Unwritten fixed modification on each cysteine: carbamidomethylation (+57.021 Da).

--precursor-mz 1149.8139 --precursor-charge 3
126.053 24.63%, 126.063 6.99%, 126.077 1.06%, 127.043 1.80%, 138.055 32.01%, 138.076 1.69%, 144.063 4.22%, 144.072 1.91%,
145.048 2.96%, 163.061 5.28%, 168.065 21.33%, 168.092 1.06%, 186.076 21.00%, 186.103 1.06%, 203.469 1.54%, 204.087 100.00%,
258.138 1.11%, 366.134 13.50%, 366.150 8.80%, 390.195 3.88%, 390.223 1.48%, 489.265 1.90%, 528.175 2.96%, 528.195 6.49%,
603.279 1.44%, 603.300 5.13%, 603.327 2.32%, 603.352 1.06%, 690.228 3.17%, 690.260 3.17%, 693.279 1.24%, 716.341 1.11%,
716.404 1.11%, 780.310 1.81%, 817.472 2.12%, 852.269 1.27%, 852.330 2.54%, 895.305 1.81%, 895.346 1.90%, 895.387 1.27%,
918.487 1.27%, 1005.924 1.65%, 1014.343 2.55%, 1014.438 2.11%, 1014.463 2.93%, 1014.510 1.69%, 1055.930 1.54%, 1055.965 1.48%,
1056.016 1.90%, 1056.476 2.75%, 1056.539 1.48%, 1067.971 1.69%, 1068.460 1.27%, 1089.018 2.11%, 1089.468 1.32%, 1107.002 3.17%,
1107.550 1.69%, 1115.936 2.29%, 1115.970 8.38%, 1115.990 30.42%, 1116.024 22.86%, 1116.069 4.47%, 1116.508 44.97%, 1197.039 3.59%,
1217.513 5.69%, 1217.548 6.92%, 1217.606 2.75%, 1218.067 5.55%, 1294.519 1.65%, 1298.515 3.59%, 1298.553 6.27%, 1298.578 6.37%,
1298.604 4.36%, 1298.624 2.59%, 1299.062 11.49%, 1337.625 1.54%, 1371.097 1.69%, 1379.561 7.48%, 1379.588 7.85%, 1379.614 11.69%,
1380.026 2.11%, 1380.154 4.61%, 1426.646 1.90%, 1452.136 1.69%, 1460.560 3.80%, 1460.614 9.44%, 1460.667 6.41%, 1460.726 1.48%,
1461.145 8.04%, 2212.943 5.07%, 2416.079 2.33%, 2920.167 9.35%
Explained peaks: y3 = 390.20, y4 = 489.27, y5 = 603.30, y6 = 716.40, y8 = 918.49, b6 = 693.28, b7 = 780.31, b8 = 895.35, y9-H2O = 1014.51, b12-H2O = 1294.52, HexNAc fragment = 138.06, HexNAc-2H2O = 168.07, HexNAc-H2O = 186.08, HexNAc = 204.09, HexHexNAc = 366.13, Hex2HexNAc = 528.20, Y0++ = 1014.46, Y1++ = 1115.99, Y2++ = 1217.55, Y3++ = 1298.58, Y4++ = 1379.59, Y5++ = 1460.61
Possible sequences:
#1 KETCSSSDTN(+1419.50)TTINVNEK, probability 0.90
Modifications: an N-glycan of composition HexNAc3Hex5 on N10
Chemical formula: C133H223N27O76S
Calculated mass: 3446.4136 Da
Explained intensity: 47%
Bond coverage: 8 of 17
Neutral mass: 3446.420 Da

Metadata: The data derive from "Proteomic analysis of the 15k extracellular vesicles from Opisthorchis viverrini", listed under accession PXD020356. In terms of species, the sample is from Opisthorchis viverrini. Sample conditions: material: extracellular vesicles pelleting at 15,000 g (microvesicles); extract: EV cargo (luminal) proteins. The digestion used trypsin. Recorded on TripleTOF 6600.